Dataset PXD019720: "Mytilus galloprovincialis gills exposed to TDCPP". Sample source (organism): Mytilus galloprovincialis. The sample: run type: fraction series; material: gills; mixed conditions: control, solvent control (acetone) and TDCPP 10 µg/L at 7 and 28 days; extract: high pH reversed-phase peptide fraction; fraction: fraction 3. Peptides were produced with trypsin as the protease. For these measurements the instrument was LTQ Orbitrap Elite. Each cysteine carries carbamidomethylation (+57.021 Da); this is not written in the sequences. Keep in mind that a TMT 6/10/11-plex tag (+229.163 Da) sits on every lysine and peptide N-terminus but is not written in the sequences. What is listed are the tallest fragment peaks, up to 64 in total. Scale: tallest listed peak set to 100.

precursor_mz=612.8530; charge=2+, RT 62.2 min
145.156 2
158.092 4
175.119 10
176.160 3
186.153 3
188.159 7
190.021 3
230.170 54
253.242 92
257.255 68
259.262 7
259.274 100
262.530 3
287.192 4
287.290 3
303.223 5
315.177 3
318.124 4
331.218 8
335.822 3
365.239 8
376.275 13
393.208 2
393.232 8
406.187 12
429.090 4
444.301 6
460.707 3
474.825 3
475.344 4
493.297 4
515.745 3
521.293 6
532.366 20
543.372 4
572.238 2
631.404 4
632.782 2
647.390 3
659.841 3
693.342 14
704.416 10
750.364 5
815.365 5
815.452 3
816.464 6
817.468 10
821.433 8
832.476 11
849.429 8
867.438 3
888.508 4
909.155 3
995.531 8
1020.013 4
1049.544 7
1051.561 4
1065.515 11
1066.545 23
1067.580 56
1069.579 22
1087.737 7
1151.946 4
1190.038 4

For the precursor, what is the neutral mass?
(m/z − 1.00728) × 2 = 1223.691 Da.

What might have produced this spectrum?
1. YQGDGVK [0.99]

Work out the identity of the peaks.
230.170 tag ion; 365.239 a1; 376.275 y1; 393.232 b1; 475.344 y2; 493.297 a2; 521.293 b2; 532.366 y3; 647.390 y4; 693.342 b4; 704.416 y5; 750.364 b5; 815.452 y6-NH3; 821.433 a6; 832.476 y6; 849.429 b6

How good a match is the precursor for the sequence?
Calculated m/z 612.8531 implies an error of -0.1 ppm.

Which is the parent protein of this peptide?
Zonadhesin (MGAL_10B036615, A0A8B6D481), residues 353 to 359; the same sequence is also encoded elsewhere (other genes: 2).